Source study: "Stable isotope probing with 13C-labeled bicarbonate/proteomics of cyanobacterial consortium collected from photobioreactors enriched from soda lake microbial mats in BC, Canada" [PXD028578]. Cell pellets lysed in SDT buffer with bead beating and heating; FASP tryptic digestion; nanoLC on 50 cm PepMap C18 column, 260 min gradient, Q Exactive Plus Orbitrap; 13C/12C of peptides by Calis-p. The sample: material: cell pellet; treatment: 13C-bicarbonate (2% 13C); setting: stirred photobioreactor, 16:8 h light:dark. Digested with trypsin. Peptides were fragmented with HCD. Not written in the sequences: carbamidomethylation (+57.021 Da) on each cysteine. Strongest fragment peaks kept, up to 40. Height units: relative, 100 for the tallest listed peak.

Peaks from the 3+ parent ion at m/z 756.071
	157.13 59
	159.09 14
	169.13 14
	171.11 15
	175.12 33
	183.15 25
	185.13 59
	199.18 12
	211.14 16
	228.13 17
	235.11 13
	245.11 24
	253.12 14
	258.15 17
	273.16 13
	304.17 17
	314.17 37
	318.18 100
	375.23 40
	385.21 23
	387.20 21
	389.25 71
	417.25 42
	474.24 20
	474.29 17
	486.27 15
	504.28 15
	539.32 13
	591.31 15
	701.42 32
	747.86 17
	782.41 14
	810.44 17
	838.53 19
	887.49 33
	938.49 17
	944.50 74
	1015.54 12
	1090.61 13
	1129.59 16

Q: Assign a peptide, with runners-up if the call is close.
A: ALEAPLSQIVDNAGGEGAVVVEK (very high, 99%)

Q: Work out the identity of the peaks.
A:
m/z 944.50: y10
m/z 157.13: a2
m/z 185.13: b2
m/z 375.23: y3
m/z 314.17: b3
m/z 887.49: y9
m/z 701.42: y7
m/z 183.15: int. PL-CO
m/z 385.21: b4
m/z 228.13: int. GAV
m/z 810.44: b8
m/z 258.15: y2-H2O
m/z 474.29: y4
m/z 211.14: int. PL
m/z 1129.59: y12
m/z 171.11: int. AV
m/z 539.32: int. PLSQI
m/z 1015.54: y11

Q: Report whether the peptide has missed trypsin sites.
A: No, none.

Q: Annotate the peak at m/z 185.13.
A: m/z 185.13 corresponds to b2, i.e. the first 2 residues (AL), charge 1+.